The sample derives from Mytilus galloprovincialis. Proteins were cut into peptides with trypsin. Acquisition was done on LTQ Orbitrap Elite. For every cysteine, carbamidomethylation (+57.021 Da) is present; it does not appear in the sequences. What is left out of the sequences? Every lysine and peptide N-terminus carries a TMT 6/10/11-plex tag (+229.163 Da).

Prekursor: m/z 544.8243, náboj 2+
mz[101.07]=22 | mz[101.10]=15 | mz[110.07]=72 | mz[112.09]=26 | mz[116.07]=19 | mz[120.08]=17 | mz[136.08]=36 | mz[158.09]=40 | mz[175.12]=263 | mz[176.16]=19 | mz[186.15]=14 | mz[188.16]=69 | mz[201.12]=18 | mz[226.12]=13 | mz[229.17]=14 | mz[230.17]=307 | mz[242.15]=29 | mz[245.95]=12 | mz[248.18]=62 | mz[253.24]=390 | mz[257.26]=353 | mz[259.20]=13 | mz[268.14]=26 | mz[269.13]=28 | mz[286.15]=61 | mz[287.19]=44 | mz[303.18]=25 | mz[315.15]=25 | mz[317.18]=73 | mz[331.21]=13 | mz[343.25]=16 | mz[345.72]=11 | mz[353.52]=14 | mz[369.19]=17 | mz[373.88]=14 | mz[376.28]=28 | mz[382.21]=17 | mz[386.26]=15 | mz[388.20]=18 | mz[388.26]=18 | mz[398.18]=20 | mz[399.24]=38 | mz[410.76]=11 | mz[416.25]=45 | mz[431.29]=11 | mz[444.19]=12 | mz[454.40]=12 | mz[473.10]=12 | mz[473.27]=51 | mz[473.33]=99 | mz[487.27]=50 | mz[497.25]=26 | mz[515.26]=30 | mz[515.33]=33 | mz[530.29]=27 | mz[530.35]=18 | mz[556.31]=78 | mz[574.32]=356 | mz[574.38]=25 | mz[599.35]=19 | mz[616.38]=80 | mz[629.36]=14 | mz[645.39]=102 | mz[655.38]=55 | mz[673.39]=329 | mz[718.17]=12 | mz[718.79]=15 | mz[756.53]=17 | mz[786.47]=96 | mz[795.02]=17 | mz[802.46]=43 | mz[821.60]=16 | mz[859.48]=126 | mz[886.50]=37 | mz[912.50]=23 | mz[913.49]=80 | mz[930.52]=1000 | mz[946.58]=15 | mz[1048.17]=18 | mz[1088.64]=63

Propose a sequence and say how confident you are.
- GWTVIQR (95%)

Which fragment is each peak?
mz,ion
101.07,imm(Q)
112.09,imm(R-NH3)
158.09,y1-NH3
175.12,y1
230.17,whole tag
259.20,a1
286.15,y2-NH3
287.19,b1
303.18,y2
399.24,y3-NH3
473.27,b2
515.33,y4
556.31,b3-H2O
574.32,b3
599.35,y5-NH3
616.38,y5
645.39,a4
655.38,b4-H2O
673.39,b4
786.47,b5
802.46,y6
1088.64,prec

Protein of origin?
Fibrinogen C-terminal domain-containing protein (MGAL_10B041219, A0A8B6H0A6), residues 162 to 168; number of other genes with the same peptide: 40.

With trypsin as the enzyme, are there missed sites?
No missed sites.

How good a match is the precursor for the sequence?
Error -0.1 ppm vs. calculated m/z 544.8243.